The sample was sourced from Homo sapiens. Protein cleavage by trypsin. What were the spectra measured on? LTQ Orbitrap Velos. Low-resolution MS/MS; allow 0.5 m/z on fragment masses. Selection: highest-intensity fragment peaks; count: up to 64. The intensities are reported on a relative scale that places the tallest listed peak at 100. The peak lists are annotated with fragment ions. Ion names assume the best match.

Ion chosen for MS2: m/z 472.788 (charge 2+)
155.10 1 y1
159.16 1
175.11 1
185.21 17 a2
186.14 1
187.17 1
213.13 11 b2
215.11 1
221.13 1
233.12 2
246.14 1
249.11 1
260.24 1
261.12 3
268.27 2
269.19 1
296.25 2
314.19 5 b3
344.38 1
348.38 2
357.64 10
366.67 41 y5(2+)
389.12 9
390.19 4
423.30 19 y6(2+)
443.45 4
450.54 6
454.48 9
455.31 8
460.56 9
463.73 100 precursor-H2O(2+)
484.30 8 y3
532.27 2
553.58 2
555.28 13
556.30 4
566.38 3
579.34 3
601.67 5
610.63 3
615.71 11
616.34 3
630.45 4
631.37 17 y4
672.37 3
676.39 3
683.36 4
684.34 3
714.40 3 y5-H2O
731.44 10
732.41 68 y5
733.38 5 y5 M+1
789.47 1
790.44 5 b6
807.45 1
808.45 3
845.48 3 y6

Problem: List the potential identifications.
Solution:
  VLTFYR(+10)K(+8), 0.99